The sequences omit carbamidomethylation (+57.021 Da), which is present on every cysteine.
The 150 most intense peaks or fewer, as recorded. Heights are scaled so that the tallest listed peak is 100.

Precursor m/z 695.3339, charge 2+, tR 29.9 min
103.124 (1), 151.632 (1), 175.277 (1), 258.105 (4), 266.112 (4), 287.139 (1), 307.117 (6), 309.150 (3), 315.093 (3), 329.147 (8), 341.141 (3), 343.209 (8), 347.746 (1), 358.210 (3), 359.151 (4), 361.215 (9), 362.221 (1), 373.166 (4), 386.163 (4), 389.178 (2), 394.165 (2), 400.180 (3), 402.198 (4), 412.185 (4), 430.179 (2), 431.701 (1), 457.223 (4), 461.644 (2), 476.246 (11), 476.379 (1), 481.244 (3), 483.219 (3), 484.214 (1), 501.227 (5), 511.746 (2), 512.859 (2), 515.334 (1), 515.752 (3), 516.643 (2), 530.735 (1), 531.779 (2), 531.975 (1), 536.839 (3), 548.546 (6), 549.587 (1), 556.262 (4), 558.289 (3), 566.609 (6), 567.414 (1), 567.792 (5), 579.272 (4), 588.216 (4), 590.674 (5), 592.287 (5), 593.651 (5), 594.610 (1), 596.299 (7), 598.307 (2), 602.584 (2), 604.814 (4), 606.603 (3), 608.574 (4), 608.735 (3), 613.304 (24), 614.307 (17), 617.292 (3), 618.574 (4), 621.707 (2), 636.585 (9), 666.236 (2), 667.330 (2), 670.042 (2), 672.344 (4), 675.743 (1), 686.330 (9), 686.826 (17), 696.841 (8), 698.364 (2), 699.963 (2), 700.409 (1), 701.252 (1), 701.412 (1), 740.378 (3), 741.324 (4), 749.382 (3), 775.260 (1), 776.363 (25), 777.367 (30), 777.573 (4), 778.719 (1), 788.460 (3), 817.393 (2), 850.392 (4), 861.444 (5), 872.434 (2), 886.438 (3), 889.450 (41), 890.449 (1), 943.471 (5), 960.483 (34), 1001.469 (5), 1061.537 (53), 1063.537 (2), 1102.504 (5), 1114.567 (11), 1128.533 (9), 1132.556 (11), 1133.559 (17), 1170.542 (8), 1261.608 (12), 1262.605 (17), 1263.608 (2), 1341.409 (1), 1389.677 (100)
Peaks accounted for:
  258.105 b3+
  329.147 b4+
  343.209 y3-H2O+
  361.215 y3+
  362.221 y3+ isotope
  373.166 int AEAT
  412.185 b5-H2O+
  476.246 y4+
  483.219 b6-H2O+
  501.227 b6+
  596.299 b7-H2O+
  613.304 y5+
  614.307 y5+ isotope
  686.330 prec-H2O++
  686.826 prec-NH3++
  749.382 a8+
  776.363 y6+
  777.367 b8+
  872.434 y7-NH3+
  889.450 y7+
  890.449 y7+ isotope
  943.471 y8-NH3+
  960.483 y8+
  1061.537 y9+
  1114.567 y10-H2O+
  1128.533 b11+
  1132.556 y10+
  1261.608 y11+
  1262.605 y11+ isotope
  1263.608 y11+ 2nd isotope
Sequence: GAEATALYHDVSR (high, 99%)
Modified residues: none
Error: -10.9 ppm
Measured neutral mass: 1388.653 Da

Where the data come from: The digest was prepared with trypsin. MS used: timsTOF Pro.